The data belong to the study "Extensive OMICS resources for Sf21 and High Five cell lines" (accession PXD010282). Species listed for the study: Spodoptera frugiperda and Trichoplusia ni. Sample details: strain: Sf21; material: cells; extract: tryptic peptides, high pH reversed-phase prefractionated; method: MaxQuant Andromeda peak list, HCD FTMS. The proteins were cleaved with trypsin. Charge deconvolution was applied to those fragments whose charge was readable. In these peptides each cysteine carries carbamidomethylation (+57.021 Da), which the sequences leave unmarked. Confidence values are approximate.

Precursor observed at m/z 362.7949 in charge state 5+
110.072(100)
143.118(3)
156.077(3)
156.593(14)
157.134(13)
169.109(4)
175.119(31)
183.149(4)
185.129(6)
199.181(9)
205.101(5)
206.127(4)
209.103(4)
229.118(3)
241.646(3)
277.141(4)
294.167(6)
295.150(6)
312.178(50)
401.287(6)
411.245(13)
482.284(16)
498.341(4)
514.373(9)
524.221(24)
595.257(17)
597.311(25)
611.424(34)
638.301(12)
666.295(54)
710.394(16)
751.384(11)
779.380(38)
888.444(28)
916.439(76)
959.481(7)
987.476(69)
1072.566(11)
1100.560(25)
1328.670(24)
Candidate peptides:
1) HRDDAALHALLDAVHR (99%)
PTMs: none; Molecular formula: C77H124N28O23; Bond coverage: 14 of 15; Neutral mass: 1808.938 Da; Order not fixed by the main ion series: H1-R2
Assigned peaks:
- 110.07: Imm-H
- 916.44: b(8)
- 987.48: b(9)
- 666.30: b(6)
- 312.18: y(2)
- 779.38: b(7)
- 175.12: y(1)
- 888.44: a(8)
- 1100.56: b(10)
- 597.31: y(5)
- 524.22: b(4)
- 1328.67: b(12)
- 595.26: b(5)
- 710.39: y(6)
- 482.28: y(4)
- 156.59: y(2)²⁺
- 157.13: int(AL-CO)
- 411.25: y(3)
- 638.30: a(6)
- 1072.57: a(10)
- 751.38: a(7)
- 959.48: a(9)
- 294.17: b(2)
- 185.13: int(AL)
- 295.15: y(2)-NH3
- 205.10: b(3)²⁺
- 206.13: y(3)²⁺
- 277.14: b(2)-NH3
- 209.10: int(HA)
- 241.65: y(4)²⁺
- 229.12: int(LD)